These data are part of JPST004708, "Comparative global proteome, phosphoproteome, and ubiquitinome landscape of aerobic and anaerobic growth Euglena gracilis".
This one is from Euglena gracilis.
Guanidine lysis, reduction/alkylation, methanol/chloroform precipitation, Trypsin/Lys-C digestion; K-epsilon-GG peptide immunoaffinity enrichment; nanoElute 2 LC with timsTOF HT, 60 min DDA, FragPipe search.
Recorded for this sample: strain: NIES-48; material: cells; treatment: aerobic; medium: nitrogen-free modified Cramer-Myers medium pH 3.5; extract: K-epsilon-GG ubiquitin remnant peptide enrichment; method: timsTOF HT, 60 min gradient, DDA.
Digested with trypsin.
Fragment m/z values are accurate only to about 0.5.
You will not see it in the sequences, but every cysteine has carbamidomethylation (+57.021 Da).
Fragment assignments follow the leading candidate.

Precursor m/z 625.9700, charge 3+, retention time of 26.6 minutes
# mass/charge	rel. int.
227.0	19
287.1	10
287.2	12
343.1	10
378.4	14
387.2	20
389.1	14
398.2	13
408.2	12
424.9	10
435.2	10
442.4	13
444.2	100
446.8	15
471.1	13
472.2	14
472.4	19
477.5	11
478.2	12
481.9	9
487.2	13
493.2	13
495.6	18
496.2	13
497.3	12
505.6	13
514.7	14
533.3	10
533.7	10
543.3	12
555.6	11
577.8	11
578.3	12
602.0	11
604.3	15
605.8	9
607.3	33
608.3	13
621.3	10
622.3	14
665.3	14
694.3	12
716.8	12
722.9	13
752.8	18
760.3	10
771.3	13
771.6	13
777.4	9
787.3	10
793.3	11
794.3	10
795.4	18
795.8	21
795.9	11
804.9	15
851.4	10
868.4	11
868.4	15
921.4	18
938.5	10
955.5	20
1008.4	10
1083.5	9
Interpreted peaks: 387.2 [y3], 444.2 [y4], 607.3 [y5], 793.3 [y6], 921.4 [y7], 1008.4 [y8], 795.8 [y14(2+)], 287.2 [b3], 378.4 [b8(2+)], 868.4 [b9], 435.2 [b9(2+)], 955.5 [b10], 478.2 [b10(2+)], 1083.5 [b11], 716.8 [b13(2+)], 851.4 [b16(2+) or b9-NH3], 608.3 [y5 13C]
Candidate: SKAPAADNLSQWYGPDR
Confidence: very high, 99%
Also possible: nothing close
PTMs: none; Molecular formula: C82H122N24O27; Precursor mass error: -1.6 ppm; Intensity explained: 37%; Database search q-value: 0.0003